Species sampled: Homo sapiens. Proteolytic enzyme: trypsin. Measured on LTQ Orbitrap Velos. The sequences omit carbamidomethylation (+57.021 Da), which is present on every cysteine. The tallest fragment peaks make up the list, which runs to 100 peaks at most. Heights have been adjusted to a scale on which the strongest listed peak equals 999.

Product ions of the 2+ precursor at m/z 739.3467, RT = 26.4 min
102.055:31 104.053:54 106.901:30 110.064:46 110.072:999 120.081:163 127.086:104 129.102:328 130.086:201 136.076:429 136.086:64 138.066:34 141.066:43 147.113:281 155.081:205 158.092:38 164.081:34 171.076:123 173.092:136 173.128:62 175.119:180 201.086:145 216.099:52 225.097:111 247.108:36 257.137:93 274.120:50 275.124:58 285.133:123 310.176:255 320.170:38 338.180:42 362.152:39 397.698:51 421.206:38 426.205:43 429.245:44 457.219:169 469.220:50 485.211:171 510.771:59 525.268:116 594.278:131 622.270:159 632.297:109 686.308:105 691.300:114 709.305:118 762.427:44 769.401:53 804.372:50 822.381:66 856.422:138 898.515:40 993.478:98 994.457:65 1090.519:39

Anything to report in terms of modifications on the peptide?
None to report.

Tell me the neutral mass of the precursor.
First m/z − 1.00728, then × 2: 1476.679 Da.

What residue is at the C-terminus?
Lysine, symbol K.

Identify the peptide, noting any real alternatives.
AEFHHSIMSQYK (99%)

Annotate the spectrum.
m/z 102.06: imm E
m/z 104.05: imm M
m/z 110.07: imm H
m/z 120.08: imm F
m/z 129.10: y1-H2O
m/z 130.09: y1-NH3
m/z 136.08: imm Y
m/z 147.11: y1
m/z 173.09: a2
m/z 201.09: b2
m/z 216.10: internal-SQ
m/z 225.10: internal-HS
m/z 257.14: internal-FH-CO
m/z 275.12: internal-HH
m/z 285.13: internal-FH
m/z 310.18: y2
m/z 320.17: internal-HSI-H2O
m/z 338.18: internal-HSI
m/z 421.21: y3-NH3
m/z 457.22: a4
m/z 469.22: internal-HSIM
m/z 485.21: b4
m/z 525.27: y4
m/z 594.28: a5
m/z 622.27: b5
m/z 691.30: b6-H2O
m/z 709.31: b6
m/z 769.40: y6
m/z 804.37: b7-H2O
m/z 822.38: b7
m/z 856.42: y7
m/z 993.48: y8